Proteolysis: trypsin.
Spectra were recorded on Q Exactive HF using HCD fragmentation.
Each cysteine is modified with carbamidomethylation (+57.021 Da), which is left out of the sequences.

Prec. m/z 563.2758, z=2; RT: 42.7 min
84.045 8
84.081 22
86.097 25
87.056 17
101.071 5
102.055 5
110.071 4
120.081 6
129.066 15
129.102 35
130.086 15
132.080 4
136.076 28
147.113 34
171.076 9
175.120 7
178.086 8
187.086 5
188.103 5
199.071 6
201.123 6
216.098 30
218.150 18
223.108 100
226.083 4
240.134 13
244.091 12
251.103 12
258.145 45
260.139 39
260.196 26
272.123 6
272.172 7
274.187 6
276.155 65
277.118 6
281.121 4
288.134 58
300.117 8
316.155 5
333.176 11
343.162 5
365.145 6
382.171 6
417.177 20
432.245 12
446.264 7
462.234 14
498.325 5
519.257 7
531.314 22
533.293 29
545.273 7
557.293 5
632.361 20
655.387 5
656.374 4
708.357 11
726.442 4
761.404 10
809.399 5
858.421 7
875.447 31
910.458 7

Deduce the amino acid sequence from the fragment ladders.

The precursor m/z of 563.2758 at charge 2+ translates to a neutral mass of 1124.537 Da.

y ions read from the C-terminal end; the starting point is water plus a proton (19.018):
y1 147.113: +128.095 = K
y2 218.150: +71.037 = A
y3 333.176: +115.026 = D
y4 446.264: +113.088 = L/I
y5 533.293: +87.029 = S
y6 632.361: +99.068 = V
y7 761.404: +129.043 = E
y8 875.447: +114.043 = N
Between the last y ion and the whole peptide (MH+): 250.10 = a gap (could be S + Y, in either order)

Beginning at a proton (1.007), read the b ions from the N-terminus:
b2 251.103: +250.096 = a gap (could be S + Y, in either order)
b3 365.145: +114.042 = N

Reading, N- to C-terminus: [250.096 Da]NEVSLDAK (unresolved stretches are given as masses). I and L are not distinguished.

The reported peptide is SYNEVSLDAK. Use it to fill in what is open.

- SY: calculated 250.095, observed 250.096
Its calculated mass is 1124.535 Da, and the precursor gives 1124.537.

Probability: 0.99
Peak identities: 223.108 = a2; 258.145 = y5-H2O²⁺; 129.102 = y1-H2O; 147.113 = y1; 875.447 = y8; 216.098 = int NE-CO; 533.293 = y5; 136.076 = immonium Y; 86.097 = immonium L/I; 84.081 = immonium K-NH3; 632.361 = y6; 218.150 = y2; 87.056 = immonium N; 130.086 = y1-NH3; 251.103 = b2; 244.091 = int NE; 333.176 = y3; 761.404 = y7; 84.045 = immonium E-H2O; 858.421 = y8-NH3; 446.264 = y4; 201.123 = y2-NH3; 365.145 = b3; 102.055 = immonium E; 343.162 = int NEV; 226.083 = int NE-H2O